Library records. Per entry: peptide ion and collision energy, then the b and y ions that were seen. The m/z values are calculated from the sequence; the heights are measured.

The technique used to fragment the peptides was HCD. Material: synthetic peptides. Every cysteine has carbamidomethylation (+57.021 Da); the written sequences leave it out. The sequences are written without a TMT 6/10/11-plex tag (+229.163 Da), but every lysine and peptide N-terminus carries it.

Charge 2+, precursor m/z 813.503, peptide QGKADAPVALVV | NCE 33
217.155 : 40 = y2 / 358.229 : 20 = b1 / 515.308 : 150 = b6^2+ / 563.835 : 90 = b7^2+ / 613.369 : 340 = b8^2+ / 634.892 : 60 = y11^2+ / 648.887 : 999 = b9^2+ / 705.429 : 869 = b10^2+
754.964 : 310 = b11^2+ / 958.572 : 50 = b5 / 1029.609 : 40 = b6 / 1225.730 : 20 = b8 / 1296.768 : 20 = b9 / 1409.852 : 10 = b10

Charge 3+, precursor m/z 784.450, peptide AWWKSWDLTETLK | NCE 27
301.207 : 100 = b1 / 376.276 : 150 = y1 / 489.360 : 80 = y2 / 515.816 : 90 = b4^2+ / 559.332 : 50 = b5^2+ / 590.407 : 110 = y3 / 617.848 : 40 = y8^2+ / 652.371 : 150 = b6^2+
709.885 : 999 = b7^2+ / 719.450 : 120 = y4 / 766.427 : 330 = b8^2+ / 816.951 : 190 = b9^2+ / 820.498 : 130 = y5 / 881.472 : 220 = b10^2+ / 931.996 : 100 = b11^2+ / 933.032 : 120 = y11^2+
933.582 : 340 = y6 / 988.538 : 70 = b12^2+ / 1026.072 : 120 = y12^2+

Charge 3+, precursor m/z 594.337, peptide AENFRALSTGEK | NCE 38
301.207 : 259 = b1 / 332.197 : 111 = y4^2+ / 376.276 : 999 = y1 / 424.235 : 518 = b5^2+ / 430.250 : 518 = b2 / 459.753 : 185 = b6^2+ / 505.318 : 259 = y2 / 516.295 : 111 = b7^2+
544.293 : 666 = b3 / 545.825 : 148 = y8^2+ / 562.340 : 851 = y3 / 619.359 : 111 = y9^2+ / 663.387 : 703 = y4 / 676.380 : 333 = y10^2+ / 691.361 : 259 = b4 / 703.367 : 370 = b11^2+
740.901 : 259 = y11^2+ / 750.419 : 851 = y5 / 863.504 : 259 = y6 / 934.541 : 370 = y7

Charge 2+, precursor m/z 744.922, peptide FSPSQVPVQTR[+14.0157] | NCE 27
189.135 : 320 = y1 / 290.182 : 30 = y2 / 377.239 : 819 = b1 / 418.241 : 30 = y3 / 464.271 : 999 = b2 / 556.807 : 70 = y10^2+ / 614.362 : 470 = y5 / 648.355 : 60 = b4
713.430 : 140 = y6 / 776.414 : 270 = b5 / 875.482 : 669 = b6 / 928.521 : 60 = y8 / 1025.574 : 579 = y9 / 1071.604 : 90 = b8 / 1112.606 : 430 = y10 / 1199.662 : 70 = b9
1300.710 : 100 = b10

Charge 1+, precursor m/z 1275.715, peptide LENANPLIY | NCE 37
295.165 : 30 = y2 / 343.254 : 270 = b1 / 472.297 : 460 = b2 / 505.302 : 10 = y4 / 586.340 : 759 = b3 / 657.377 : 519 = b4 / 771.420 : 999 = b5 / 868.473 : 250 = b6
981.557 : 170 = b7 / 1094.641 : 20 = b8

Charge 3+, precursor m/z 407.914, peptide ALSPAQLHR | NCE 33
156.593 : 30 = y2^2+ / 175.119 : 280 = y1 / 213.135 : 30 = y3^2+ / 301.207 : 150 = b1 / 312.178 : 210 = y2 / 312.682 : 10 = y5^2+ / 361.209 : 90 = y6^2+ / 414.291 : 350 = b2
425.262 : 340 = y3 / 501.323 : 999 = b3 / 553.320 : 380 = y4 / 624.358 : 230 = y5 / 669.413 : 160 = b5 / 721.410 : 70 = y6 / 797.472 : 50 = b6